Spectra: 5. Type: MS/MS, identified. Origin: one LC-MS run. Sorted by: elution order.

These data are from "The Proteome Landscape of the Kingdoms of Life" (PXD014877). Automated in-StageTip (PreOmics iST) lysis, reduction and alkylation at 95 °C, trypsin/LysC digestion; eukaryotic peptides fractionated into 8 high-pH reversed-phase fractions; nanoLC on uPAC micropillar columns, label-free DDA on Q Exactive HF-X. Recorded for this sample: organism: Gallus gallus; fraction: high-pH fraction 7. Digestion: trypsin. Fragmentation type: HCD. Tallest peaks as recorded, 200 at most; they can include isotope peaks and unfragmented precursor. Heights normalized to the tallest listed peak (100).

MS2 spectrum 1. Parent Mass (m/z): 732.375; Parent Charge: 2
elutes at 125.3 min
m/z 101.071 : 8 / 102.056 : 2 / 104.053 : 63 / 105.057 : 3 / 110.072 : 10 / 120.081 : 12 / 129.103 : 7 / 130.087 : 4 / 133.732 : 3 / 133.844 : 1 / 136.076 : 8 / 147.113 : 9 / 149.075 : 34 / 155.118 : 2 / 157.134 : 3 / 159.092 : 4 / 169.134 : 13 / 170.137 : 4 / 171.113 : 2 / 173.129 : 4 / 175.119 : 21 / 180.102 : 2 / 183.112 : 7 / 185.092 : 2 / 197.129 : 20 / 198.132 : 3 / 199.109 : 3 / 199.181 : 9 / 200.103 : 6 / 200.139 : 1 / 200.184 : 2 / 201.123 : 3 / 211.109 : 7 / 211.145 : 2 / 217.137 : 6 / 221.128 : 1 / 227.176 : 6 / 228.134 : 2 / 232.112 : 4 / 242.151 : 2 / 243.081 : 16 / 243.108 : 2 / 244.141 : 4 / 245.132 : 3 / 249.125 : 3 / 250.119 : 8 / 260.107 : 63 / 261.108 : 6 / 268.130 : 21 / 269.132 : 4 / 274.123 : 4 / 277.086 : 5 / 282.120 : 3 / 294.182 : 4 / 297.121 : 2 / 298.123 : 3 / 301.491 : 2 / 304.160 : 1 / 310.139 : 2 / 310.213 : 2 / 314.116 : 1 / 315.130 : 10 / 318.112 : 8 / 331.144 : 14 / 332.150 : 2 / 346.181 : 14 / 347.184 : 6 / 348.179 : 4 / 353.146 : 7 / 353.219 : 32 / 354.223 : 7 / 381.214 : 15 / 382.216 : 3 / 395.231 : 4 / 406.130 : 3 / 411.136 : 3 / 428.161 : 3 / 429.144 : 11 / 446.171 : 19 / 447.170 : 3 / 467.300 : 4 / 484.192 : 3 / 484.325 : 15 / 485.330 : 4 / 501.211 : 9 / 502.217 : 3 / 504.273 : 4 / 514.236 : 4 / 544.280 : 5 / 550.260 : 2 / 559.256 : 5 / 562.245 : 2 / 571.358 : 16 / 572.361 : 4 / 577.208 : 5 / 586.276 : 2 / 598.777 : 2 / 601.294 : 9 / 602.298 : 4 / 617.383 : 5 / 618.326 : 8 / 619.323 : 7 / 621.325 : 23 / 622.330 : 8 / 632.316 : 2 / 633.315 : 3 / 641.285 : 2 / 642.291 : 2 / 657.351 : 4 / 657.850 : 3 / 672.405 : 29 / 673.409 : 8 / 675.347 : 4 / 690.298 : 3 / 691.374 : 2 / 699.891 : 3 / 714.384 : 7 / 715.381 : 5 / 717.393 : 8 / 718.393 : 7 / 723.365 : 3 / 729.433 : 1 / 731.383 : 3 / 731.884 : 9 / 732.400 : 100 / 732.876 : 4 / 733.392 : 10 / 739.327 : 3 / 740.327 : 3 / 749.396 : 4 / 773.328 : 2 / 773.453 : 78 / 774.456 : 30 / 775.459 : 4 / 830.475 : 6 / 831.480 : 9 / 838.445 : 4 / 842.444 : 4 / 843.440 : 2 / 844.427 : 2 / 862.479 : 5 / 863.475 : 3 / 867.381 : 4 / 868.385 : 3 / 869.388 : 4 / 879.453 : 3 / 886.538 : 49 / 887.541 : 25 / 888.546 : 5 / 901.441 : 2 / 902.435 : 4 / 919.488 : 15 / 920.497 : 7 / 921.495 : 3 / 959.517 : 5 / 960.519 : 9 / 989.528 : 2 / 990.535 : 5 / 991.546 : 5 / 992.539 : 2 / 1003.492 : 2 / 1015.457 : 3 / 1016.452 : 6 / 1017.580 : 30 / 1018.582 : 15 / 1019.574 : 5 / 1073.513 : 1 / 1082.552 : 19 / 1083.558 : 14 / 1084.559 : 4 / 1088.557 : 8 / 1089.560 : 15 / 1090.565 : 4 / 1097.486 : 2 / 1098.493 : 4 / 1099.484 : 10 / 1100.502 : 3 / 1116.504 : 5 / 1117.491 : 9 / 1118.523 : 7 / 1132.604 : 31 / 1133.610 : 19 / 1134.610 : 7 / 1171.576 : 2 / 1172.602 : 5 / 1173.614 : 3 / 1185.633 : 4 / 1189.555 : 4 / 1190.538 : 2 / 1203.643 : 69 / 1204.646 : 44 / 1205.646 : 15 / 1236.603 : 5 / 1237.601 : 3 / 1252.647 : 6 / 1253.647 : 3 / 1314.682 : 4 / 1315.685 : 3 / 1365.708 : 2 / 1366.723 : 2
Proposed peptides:
- MQADMLTTSPLVR isolated at M+1 (99%)
Molecular formula: C61H107N17O20S2 | Bond coverage: 10 of 12 | Source protein: Heme oxygenase 1 (HMOX1, P14791) | Location: 265-277 | Observed mass: 1462.735 Da (M+1 peak)
Labelled peaks:
101.07	imm. Q
104.05	imm. M
105.06	imm. M isotope
175.12	y1
185.09	int SP
200.10	int QA
211.15	int PL
217.14	int ML-28
232.11	a2
243.08	b2-17
245.13	int ML
260.11	b2
261.11	b2 isotope
310.21	int PLV
314.12	b3-17
315.13	int QAD
318.11	int ADM
331.14	b3
332.15	b3 isotope
346.18	int MLT
347.18	int MLT isotope
428.16	b4-18
429.14	b4-17
446.17	b4
447.17	b4 isotope
467.30	y4-17
484.33	y4
485.33	y4 isotope
571.36	y5
572.36	y5 isotope
577.21	b5
657.35	y12-18^2
657.85	y12-18^2 isotope
672.41	y6
673.41	y6 isotope
690.30	b6
723.37	precursor-17^2
773.33	b7-18
773.45	y7
774.46	y7 isotope
775.46	y7 2nd isotope
886.54	y8
887.54	y8 isotope
888.55	y8 2nd isotope
1017.58	y9
1018.58	y9 isotope
1132.60	y10
1133.61	y10 isotope
1134.61	y10 2nd isotope
1185.63	y11-18
1189.56	b11
1203.64	y11
1204.65	y11 isotope
1205.65	y11 2nd isotope
1314.68	y12-17
1315.69	y12-17 isotope

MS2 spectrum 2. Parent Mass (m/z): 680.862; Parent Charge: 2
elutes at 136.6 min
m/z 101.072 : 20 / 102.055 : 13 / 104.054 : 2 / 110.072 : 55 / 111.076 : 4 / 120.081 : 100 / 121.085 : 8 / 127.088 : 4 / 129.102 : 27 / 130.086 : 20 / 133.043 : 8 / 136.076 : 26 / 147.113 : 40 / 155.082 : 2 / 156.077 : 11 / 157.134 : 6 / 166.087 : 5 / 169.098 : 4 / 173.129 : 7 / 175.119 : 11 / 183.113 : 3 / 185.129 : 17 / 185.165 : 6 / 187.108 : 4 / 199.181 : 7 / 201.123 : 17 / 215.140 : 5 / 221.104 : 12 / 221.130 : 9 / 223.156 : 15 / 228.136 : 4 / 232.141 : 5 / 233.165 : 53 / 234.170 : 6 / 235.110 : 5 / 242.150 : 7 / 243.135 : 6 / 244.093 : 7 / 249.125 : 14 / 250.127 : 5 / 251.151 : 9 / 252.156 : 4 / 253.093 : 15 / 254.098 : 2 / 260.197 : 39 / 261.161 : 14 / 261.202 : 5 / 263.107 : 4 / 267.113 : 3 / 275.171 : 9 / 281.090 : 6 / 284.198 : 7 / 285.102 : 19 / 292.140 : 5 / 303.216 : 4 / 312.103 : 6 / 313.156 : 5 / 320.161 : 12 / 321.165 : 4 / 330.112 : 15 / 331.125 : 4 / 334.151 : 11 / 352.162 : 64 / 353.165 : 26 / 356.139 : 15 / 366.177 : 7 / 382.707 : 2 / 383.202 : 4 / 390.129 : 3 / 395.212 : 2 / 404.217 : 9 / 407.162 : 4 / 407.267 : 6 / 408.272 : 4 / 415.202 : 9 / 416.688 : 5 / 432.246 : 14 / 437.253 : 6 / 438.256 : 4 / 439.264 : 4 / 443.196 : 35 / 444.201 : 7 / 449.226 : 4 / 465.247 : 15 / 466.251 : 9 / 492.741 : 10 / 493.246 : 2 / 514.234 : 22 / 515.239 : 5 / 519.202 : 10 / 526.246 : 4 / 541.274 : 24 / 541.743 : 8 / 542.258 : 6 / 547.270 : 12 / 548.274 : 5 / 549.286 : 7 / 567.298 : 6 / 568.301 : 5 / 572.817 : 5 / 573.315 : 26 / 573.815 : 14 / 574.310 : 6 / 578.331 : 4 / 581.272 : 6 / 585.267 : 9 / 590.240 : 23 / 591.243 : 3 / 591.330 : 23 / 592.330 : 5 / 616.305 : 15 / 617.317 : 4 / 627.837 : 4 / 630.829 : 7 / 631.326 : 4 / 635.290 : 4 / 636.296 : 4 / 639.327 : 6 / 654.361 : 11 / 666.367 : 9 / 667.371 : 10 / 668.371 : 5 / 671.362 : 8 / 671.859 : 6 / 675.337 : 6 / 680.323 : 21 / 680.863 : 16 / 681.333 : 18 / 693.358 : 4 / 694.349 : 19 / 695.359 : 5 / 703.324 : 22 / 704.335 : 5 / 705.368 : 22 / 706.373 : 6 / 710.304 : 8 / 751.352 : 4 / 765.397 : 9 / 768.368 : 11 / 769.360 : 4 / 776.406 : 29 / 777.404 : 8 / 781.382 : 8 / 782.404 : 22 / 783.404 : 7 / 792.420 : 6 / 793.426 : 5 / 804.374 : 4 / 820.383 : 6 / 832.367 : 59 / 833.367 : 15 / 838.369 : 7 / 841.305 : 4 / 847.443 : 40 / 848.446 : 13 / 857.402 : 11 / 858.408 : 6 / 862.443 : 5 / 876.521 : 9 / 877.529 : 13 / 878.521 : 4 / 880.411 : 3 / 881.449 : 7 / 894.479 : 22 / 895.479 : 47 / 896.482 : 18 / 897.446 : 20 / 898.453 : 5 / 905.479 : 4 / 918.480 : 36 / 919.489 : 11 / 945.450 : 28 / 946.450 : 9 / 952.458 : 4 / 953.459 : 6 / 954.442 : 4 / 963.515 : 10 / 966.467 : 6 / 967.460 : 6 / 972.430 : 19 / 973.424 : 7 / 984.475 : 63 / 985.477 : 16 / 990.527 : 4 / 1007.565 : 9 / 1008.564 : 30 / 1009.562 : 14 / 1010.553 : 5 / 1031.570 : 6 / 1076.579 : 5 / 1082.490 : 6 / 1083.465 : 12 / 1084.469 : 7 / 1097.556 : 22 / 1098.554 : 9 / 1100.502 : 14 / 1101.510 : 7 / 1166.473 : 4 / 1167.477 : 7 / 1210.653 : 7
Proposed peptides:
- VDHIIDVC(+57.02)FLK isolated at M+2 (99%)
Molecular formula: C62H99N15O17S | Bond coverage: 9 of 10 | Source protein: Cullin-4B (CUL4B, A0A8V0YLW8) | Location: 463-473 | Observed mass: 1359.709 Da (M+2 peak)
Labelled peaks:
110.07	imm. H
111.08	imm. H isotope
120.08	imm. F
121.09	imm. F isotope
129.10	y1-18
130.09	y1-17
133.04	imm. C(cam)
147.11	y1
187.11	a2
260.20	y2
261.20	y2 isotope
334.15	b3-18
352.16	b3
353.17	b3 isotope
366.18	int DHI
407.27	y3
437.25	a4
465.25	b4
466.25	b4 isotope
549.29	y4-18
567.30	y4
568.30	y4 isotope
572.82	y9^2
573.32	y9^2 isotope
573.82	y9^2 2nd isotope
578.33	b5
666.37	y5
667.37	y5 isotope
668.37	y5 2nd isotope
693.36	b6
792.42	b7
793.43	b7 isotope
894.48	y7
895.48	y7 isotope
896.48	y7 2nd isotope
952.46	b8
953.46	b8 isotope
990.53	y8-17
1007.57	y8
1008.56	y8 isotope
1009.56	y8 2nd isotope

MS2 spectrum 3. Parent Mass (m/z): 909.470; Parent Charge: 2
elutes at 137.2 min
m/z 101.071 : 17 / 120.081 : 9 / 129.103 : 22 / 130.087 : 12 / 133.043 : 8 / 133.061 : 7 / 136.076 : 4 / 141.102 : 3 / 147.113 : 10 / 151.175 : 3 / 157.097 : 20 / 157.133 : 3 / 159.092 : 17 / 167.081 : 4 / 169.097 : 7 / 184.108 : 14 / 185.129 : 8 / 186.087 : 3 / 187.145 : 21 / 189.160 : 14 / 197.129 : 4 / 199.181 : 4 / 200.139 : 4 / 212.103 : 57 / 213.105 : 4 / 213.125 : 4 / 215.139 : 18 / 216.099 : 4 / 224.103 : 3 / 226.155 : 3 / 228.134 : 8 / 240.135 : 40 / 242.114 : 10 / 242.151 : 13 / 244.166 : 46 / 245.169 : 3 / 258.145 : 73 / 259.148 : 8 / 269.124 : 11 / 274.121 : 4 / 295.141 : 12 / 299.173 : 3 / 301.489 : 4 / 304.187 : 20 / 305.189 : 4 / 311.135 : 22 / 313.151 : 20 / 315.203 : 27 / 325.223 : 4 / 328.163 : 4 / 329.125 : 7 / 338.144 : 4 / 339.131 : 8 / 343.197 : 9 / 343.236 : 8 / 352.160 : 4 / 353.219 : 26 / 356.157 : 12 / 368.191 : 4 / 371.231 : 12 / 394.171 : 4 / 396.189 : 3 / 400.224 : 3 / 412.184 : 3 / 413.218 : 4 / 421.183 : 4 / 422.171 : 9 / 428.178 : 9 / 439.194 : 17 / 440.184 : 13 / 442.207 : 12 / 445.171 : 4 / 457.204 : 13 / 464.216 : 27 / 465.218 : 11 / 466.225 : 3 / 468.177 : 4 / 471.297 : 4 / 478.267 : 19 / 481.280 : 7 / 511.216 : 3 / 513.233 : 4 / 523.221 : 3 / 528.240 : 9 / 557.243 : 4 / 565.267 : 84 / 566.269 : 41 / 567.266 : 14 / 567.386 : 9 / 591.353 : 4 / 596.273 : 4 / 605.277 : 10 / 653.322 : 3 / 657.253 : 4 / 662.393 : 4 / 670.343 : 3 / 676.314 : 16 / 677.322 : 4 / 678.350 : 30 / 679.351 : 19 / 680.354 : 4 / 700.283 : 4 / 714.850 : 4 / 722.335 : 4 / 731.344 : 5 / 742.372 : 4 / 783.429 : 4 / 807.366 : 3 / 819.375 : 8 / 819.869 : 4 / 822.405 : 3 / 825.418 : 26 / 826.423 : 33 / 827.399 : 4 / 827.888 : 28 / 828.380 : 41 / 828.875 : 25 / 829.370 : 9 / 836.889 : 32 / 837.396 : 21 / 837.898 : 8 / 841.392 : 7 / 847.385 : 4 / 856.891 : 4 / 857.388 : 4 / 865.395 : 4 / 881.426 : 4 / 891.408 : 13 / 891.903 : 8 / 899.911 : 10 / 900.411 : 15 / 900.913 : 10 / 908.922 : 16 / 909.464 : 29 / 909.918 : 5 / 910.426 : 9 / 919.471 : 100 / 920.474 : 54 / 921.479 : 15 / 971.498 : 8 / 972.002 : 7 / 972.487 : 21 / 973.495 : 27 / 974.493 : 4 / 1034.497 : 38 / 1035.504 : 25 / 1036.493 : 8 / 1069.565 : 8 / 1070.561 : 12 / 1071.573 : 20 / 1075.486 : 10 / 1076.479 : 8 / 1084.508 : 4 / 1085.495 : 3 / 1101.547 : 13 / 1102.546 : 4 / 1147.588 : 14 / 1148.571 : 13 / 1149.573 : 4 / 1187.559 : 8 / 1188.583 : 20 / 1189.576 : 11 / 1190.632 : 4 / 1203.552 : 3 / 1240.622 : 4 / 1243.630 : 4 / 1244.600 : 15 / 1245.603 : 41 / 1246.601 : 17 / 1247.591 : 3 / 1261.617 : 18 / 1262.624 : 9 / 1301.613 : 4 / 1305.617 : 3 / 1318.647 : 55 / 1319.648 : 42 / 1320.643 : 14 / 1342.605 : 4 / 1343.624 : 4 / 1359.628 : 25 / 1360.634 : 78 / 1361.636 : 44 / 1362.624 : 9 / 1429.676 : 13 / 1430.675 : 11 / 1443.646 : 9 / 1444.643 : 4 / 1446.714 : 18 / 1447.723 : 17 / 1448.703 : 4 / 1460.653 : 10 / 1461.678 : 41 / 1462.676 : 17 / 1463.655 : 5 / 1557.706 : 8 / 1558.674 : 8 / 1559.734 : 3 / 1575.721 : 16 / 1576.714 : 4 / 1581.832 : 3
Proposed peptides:
- GVTLQGNLDPC(+57.02)ALYAPK isolated at M+1 (99%)
Molecular formula: C80H129N21O25S | Bond coverage: 14 of 16 | Source protein: Uroporphyrinogen decarboxylase (UROD, A0A8V1AC82) | Location: 393-409 | Observed mass: 1816.925 Da (M+1 peak)
Labelled peaks:
101.07	imm. Q
129.10	a2
130.09	y1-17
133.04	imm. C(cam)
136.08	imm. Y
147.11	y1
157.10	b2
226.16	y2-18
240.14	b3-18
244.17	y2
245.17	y2 isotope
258.15	b3
259.15	b3 isotope
299.17	int LQG
315.20	y3
343.20	int TLQ
343.24	a4
353.22	b4-18
371.23	b4
413.22	int LQGN
478.27	y4
481.28	b5-18
591.35	y5
605.28	int PC(+57.02)ALY
653.32	b7-17
662.39	y6
676.31	int PC(+57.02)ALYA
677.32	int PC(+57.02)ALYA isotope
714.85	y13-18^2
919.47	y8
920.47	y8 isotope
921.48	y8 2nd isotope
1034.50	y9
1035.50	y9 isotope
1147.59	y10
1244.60	y11-17
1245.60	y11-17 isotope
1246.60	y11-17 2nd isotope
1261.62	y11
1262.62	y11 isotope
1301.61	y12-17
1318.65	y12
1319.65	y12 isotope
1320.64	y12 2nd isotope
1429.68	y13-17
1430.68	y13-17 isotope
1446.71	y13
1447.72	y13 isotope

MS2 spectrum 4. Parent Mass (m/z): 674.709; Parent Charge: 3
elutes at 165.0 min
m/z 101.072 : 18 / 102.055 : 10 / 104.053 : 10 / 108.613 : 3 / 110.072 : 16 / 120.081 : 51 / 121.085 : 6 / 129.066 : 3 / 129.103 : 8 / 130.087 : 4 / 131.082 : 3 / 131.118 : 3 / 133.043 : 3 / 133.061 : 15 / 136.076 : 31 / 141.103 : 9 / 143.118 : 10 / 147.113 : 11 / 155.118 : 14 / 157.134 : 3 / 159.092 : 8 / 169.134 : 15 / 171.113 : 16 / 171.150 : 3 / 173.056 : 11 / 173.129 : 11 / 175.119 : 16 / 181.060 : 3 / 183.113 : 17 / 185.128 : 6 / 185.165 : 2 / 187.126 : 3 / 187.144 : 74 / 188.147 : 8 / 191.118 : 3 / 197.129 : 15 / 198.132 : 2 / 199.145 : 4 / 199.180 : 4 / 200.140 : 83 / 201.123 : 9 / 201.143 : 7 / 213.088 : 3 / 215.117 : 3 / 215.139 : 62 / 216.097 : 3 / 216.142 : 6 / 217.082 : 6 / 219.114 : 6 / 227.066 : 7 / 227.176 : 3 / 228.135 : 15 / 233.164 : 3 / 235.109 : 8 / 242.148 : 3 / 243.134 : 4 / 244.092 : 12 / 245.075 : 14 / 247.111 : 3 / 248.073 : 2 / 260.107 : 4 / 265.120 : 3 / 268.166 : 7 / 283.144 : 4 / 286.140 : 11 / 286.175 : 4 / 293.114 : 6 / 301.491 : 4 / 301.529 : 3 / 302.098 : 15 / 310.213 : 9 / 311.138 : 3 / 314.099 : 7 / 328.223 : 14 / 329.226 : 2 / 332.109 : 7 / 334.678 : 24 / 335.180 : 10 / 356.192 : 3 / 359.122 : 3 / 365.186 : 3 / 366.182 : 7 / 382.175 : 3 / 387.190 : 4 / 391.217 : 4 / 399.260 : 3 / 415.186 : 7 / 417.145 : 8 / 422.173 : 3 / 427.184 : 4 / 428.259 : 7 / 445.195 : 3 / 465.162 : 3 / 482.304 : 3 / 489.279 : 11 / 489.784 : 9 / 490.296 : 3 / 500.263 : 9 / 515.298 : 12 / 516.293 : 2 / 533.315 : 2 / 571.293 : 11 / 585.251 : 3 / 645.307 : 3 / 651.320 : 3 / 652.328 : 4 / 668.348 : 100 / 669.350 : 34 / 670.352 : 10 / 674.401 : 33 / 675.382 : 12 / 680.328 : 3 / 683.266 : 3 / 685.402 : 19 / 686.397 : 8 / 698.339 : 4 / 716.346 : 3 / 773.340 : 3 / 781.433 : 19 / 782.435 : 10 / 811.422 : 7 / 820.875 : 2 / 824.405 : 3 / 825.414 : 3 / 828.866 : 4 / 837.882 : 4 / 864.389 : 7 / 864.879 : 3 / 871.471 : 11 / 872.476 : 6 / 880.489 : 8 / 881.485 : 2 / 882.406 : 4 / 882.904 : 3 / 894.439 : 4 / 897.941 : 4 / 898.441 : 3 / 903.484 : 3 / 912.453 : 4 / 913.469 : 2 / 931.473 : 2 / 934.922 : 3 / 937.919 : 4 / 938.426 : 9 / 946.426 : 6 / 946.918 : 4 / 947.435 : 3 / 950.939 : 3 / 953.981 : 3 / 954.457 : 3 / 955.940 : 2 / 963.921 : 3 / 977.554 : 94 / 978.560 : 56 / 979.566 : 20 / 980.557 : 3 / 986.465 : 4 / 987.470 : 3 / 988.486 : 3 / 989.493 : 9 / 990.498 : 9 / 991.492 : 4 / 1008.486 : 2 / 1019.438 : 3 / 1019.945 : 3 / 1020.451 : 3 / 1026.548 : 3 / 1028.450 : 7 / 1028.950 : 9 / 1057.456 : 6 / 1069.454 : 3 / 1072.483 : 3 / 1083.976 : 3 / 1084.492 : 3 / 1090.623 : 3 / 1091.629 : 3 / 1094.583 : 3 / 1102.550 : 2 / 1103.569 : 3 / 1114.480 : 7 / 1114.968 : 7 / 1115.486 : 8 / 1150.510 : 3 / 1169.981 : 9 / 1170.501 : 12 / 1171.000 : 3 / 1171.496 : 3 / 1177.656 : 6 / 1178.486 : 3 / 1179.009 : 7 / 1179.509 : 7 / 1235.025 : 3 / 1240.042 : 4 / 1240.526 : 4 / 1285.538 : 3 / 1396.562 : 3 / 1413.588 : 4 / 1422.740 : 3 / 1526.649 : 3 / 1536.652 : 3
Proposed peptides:
- TLLATVDESLPVLPASTHR isolated at M+2 (99%)
Molecular formula: C89H150N24O29 | Bond coverage: 12 of 18 | Observed mass: 2021.105 Da (M+2 peak)
Labelled peaks:
102.06	imm. E
110.07	imm. H
175.12	y1
187.14	a2
188.15	a2 isotope
197.13	b2-18
198.13	b2-18 isotope
215.14	b2
216.14	b2 isotope
268.17	int LAT-18
286.18	int LAT
310.21	b3-18
314.10	int DES-18
328.22	b3
329.23	b3 isotope
332.11	int DES
334.68	y6^2
335.18	y6^2 isotope
387.19	int ATVD
391.22	y7^2
399.26	b4
445.20	int TVDE
482.30	b5-18
489.28	y9^2
489.78	y9^2 isotope
500.26	y4
571.29	y5
651.32	y6-17
652.33	y6-17 isotope
668.35	y6
669.35	y6 isotope
670.35	y6 2nd isotope
781.43	y7
782.44	y7 isotope
811.42	y15^2
880.49	y8
881.49	y8 isotope
903.48	y17^2
977.55	y9
978.56	y9 isotope
979.57	y9 2nd isotope
1090.62	y10
1091.63	y10 isotope
1177.66	y11

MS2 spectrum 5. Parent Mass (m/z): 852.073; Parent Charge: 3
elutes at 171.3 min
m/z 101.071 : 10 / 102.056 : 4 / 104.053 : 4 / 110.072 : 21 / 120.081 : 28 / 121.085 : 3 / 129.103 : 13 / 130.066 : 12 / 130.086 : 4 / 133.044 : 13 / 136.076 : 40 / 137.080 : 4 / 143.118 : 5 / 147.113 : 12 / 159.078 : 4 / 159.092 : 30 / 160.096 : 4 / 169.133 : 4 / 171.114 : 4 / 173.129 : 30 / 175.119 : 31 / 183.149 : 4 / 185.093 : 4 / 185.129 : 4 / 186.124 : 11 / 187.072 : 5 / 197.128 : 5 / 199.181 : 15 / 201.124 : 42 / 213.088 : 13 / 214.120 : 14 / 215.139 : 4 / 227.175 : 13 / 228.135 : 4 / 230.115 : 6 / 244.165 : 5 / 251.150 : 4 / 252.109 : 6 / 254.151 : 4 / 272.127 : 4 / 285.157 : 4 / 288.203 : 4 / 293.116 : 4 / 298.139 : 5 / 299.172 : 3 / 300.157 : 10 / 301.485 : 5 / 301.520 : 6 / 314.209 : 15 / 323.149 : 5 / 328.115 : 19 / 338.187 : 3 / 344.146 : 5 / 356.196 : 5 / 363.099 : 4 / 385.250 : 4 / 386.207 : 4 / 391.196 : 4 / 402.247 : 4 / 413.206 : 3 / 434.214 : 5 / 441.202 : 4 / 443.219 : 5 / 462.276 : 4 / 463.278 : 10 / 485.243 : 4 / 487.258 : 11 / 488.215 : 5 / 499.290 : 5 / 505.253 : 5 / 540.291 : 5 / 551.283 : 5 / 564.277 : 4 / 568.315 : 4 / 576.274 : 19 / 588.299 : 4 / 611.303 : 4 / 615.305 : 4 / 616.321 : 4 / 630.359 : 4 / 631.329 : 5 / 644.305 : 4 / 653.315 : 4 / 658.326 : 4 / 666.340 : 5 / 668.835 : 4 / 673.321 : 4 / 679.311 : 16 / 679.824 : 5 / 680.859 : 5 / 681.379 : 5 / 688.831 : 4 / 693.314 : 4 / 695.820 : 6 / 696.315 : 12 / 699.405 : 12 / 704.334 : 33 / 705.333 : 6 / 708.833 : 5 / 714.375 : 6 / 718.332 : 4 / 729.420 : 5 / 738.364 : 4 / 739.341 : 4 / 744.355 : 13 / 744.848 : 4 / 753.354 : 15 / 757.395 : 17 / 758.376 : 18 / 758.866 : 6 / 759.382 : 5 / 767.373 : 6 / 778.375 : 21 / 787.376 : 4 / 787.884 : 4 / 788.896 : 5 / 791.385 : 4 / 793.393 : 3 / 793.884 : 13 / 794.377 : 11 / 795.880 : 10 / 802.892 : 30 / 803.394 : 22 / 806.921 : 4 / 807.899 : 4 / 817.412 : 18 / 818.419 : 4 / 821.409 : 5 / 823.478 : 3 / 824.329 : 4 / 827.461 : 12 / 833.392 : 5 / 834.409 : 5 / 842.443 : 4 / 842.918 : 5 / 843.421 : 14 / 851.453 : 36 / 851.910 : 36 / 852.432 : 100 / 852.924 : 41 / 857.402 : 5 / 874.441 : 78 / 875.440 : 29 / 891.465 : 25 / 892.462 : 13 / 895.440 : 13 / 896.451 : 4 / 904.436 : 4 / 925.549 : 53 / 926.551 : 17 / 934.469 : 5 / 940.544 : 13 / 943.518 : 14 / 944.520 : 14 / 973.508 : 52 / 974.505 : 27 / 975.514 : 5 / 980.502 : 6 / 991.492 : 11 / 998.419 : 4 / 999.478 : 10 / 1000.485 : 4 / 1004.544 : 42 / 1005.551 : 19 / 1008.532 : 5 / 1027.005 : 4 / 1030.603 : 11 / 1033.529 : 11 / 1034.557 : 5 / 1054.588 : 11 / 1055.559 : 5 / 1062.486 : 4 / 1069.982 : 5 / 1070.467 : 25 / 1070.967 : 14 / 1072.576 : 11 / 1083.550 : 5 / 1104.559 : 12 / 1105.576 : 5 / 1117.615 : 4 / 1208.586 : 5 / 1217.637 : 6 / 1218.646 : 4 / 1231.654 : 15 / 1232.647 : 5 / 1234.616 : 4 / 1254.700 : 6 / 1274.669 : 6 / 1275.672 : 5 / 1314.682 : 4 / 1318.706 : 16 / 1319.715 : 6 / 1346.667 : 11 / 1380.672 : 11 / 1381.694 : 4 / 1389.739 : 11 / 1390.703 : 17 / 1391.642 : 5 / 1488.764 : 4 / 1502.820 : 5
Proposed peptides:
- LLGDVC(+57.02)VSFTDNC(+57.02)VVGIQANTDR isolated at M+1 (98%)
Molecular formula: C106H173N31O38S2 | Bond coverage: 12 of 22 | Source protein: Fumarate hydratase, mitochondrial (FH, A0A8V0Y9B0) | Location: 420-442 | Observed mass: 2553.197 Da (M+1 peak)
Labelled peaks:
101.07	imm. Q
120.08	imm. F
121.09	imm. F isotope
133.04	imm. C(cam)
175.12	y1
199.18	a2
227.18	b2
272.13	int GDV
299.17	int GIQ
391.20	y3
487.26	y9^2
488.22	y4-17
576.27	y5
658.33	b6
704.33	y6
705.33	y6 isotope
757.40	b7
817.41	y7
818.42	y7 isotope
874.44	y8
875.44	y8 isotope
973.51	y9
974.51	y9 isotope
975.51	y9 2nd isotope
991.49	b9
1055.56	y10-17
1072.58	y10